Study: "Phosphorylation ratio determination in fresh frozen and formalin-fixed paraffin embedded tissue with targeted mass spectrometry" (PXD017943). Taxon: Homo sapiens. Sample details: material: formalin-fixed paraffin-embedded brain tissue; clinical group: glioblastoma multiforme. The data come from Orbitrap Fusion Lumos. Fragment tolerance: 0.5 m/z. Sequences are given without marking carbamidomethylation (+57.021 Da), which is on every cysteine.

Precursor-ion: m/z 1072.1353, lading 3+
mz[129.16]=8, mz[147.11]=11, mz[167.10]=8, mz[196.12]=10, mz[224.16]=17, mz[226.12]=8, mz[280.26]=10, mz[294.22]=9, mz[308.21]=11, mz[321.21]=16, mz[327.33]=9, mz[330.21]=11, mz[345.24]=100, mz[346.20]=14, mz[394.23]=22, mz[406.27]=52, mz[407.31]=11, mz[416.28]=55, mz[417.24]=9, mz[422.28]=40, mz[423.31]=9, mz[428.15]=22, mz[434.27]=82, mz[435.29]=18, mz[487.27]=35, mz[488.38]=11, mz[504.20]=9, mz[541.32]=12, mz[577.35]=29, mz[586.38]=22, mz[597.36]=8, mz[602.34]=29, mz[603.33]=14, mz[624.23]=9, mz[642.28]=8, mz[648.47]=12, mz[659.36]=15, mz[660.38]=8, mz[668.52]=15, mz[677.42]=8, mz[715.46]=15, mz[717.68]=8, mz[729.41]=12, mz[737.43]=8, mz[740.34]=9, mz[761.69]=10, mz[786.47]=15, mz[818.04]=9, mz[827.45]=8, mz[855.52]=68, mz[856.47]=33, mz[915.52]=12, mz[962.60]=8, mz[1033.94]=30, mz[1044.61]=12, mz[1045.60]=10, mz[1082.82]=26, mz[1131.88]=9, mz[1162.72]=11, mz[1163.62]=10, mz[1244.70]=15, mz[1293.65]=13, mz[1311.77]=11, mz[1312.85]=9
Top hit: GS[Phospho]PPLPAGPVPSQDITLS[Phospho]S[Phospho]EEEAEVAAPTK
Confidence: low, 40%
Other contenders: GS[Phospho]PPLPAGPVPS[Phospho]QDITLS[Phospho]SEEEAEVAAPTK, very low, 15%; GS[Phospho]PPLPAGPVPSQDIT[Phospho]LS[Phospho]SEEEAEVAAPTK, very low, 15%; GS[Phospho]PPLPAGPVPSQDIT[Phospho]LSS[Phospho]EEEAEVAAPTK, very low, 10%; another sequence or form, very low, 20%
Assigned peaks for the leading candidate:
m/z 147.11: y1 +K
m/z 345.24: y3 +PT
m/z 416.28: y4 +A
m/z 487.27: y5 +A
m/z 586.38: y6 +V
m/z 715.46: y7 +E
m/z 786.47: y8 +A
m/z 915.52: y9 +E
m/z 1044.61: y10 +E
m/z 1293.65: y24(2+)
m/z 129.16: y1-18
m/z 1033.94: y19-98(2+)
m/z 1244.70: y24-98(2+)
m/z 224.16: b3-98
m/z 321.21: b4-98
m/z 434.27: b5-98
m/z 602.34: b7-98
m/z 659.36: b8-98
m/z 855.52: b10-98
m/z 504.20: a5
m/z 1082.82: y19(2+) or y20-98(2+)
m/z 417.24: y4 13C
m/z 435.29: b5-98 13C
m/z 488.38: y5 13C
m/z 603.33: b7-98 13C
m/z 660.38: b8-98 13C
m/z 856.47: b10-98 13C
m/z 1045.60: y10 13C